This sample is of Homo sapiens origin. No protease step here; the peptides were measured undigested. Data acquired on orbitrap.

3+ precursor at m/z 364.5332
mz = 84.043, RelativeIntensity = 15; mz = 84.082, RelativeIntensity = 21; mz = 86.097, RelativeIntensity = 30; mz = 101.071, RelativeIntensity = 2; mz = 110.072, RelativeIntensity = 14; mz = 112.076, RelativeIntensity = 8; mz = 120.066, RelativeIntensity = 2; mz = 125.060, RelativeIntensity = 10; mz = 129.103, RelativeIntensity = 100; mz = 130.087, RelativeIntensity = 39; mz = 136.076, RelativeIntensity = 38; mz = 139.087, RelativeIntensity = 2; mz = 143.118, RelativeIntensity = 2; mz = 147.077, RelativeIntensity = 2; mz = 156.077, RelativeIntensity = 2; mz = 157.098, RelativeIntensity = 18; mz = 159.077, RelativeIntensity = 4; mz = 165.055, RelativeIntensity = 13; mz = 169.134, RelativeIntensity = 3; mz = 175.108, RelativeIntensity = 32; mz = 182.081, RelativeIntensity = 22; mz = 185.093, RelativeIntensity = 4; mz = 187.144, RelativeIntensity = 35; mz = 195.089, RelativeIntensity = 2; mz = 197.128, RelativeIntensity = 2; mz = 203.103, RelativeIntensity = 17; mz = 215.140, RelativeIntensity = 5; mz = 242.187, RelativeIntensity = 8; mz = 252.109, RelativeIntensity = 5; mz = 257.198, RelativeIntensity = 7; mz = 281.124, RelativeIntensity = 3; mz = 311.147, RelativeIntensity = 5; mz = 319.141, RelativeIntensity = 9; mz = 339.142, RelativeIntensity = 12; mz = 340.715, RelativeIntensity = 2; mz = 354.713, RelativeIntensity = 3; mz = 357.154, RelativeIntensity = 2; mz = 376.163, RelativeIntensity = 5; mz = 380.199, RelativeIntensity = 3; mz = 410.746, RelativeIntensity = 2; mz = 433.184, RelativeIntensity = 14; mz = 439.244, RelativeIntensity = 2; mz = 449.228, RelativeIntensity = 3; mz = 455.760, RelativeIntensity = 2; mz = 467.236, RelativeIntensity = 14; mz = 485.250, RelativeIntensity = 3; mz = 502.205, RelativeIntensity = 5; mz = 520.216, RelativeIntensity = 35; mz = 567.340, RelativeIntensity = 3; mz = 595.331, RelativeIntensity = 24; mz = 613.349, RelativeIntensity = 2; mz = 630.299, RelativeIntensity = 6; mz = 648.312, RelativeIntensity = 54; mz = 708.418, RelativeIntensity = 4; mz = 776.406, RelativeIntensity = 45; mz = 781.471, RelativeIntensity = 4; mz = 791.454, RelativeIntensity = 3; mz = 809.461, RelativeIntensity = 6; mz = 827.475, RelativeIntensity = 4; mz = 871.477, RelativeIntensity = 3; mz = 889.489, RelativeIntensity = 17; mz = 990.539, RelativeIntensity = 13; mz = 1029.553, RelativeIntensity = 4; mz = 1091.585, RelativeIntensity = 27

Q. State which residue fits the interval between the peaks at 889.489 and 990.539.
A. For a gap of 101.050, the match is threonine (T), with residue mass 101.048.

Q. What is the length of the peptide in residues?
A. It contains 10 residues.

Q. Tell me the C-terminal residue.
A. Y = tyrosine.

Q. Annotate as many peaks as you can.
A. y_1 +Y = 182.081, y_2 +H = 319.141, y_3 +G = 376.163, y_4 +G = 433.184, y_5 +S = 520.216, y_6 +K = 648.312, y_7 +K = 776.406, y_8 +I = 889.489, y_9 +T = 990.539, b_2 +TT = 203.103, b_9++ = 455.760, y_5-H2O = 502.205, y_6-H2O = 630.299, y_8-H2O = 871.477, b_2-H2O = 185.093, a_2 = 175.108, p = 1091.585, internal-TI-CO = 187.144, internal-GH = 195.089, internal-TI-H2O = 197.128, internal-TI = 215.140, internal-IK = 242.187, internal-GGH = 252.109, internal-KK = 257.198, internal-SGGH = 339.142, Imm-K-NH3 = 84.082, Imm-L/I = 86.097, Imm-H = 110.072, Imm-Y = 136.076

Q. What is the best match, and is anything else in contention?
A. TTIKKSGGHY (near certain, 99%)

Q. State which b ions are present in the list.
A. b2 and b9.

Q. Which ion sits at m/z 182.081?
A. At m/z 182.081: y_1, corresponding to the last residue (Y), charge 1+.

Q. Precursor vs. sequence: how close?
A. theoretical_mz=364.5330; error=+0.6 ppm.

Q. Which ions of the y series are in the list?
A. y1, y2, y3, y4, y5, y6, y7, y8 and y9.